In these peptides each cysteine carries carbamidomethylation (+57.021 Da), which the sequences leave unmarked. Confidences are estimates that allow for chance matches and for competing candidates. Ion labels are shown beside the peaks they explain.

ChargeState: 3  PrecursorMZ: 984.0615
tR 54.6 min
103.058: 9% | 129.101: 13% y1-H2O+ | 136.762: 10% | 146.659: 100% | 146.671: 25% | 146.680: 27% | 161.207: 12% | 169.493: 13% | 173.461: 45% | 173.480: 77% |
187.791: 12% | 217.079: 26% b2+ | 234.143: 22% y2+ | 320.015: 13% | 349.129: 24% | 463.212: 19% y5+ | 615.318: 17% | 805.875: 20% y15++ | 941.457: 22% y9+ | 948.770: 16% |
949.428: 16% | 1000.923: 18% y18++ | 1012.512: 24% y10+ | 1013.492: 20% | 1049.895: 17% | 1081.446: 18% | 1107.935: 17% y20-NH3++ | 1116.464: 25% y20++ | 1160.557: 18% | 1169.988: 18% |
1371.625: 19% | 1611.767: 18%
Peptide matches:
- SEDCVQACCDDPNCNLALVEHGGDSK: high
Modifications: only the fixed ones
Precursor mass error: -0.2 ppm
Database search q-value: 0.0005
Order not shown by the fragments: S1-E2, D3-Q6, A7-C8, C9-D11, P12-L16, L18-H21, G22-D24, S25-K26

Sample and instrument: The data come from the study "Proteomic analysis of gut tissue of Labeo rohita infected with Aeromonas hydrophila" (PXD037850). This one is from Labeo rohita. The sample: material: intestine tissue; treatment: vehicle (PBS injection); time: 48 hours post infection. enzyme=trypsin. Instrument: Orbitrap Fusion, HCD.